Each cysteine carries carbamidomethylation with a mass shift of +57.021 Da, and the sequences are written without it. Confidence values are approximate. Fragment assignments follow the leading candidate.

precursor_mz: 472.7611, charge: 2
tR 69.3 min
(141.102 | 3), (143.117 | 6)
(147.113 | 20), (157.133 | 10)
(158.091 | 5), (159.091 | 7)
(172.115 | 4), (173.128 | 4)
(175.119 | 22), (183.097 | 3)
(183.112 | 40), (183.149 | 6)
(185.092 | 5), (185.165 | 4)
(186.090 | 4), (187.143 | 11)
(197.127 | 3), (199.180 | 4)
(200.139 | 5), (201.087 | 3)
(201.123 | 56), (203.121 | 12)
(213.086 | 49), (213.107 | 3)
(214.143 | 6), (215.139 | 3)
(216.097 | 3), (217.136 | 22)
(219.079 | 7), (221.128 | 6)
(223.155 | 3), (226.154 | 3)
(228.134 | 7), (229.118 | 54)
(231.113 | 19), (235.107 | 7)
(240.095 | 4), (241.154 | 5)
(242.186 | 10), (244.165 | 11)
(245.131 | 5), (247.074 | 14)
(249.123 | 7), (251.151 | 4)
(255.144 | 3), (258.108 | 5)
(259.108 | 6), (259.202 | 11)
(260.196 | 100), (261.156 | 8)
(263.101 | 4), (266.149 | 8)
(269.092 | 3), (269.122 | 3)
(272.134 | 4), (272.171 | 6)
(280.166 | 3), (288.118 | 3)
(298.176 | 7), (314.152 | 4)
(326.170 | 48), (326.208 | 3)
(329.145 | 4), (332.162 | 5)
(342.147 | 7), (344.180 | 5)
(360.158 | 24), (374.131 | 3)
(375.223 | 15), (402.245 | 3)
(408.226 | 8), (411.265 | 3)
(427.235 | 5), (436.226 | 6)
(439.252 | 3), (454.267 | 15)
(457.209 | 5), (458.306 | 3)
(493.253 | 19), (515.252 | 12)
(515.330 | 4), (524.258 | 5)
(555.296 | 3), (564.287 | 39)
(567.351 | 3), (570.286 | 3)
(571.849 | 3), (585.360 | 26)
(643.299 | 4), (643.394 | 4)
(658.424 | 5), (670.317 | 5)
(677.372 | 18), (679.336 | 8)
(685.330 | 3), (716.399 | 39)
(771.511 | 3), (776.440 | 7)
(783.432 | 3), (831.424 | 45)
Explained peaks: y1 147.113 | y2 260.196 | y3 375.223 | y5 585.360 | y6 716.399 | y7 831.424 | b2 229.118 | b3 360.158 | y2-H2O 242.186 | y4-H2O 454.267 | y5-H2O 567.351 | b3-H2O 342.147 | a2 201.123 | a3 332.162 | IPD internal 326.170 | IPDL internal 439.252 | DMIP internal 457.209
Best hit: LDMIPDLK
Confidence: 99%
Runners-up: none
PTMs: none
Chemical formula: C42H73N9O13S
Precursor mass error: +3.0 ppm
Explained intensity: 43%
Cleavages seen: 6 of 7
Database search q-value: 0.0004
Species: Homo sapiens
Observed mass: 943.508 Da

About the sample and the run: The sample comes from Homo sapiens. Sample details: strain: RPTEC/TERT1; material: renal proximal tubular epithelial cells; genotype: APEX2 only; extract: streptavidin enrichment of biotinylated proteins. The protein sample was treated with trypsin for digestion. Spectra from Q Exactive.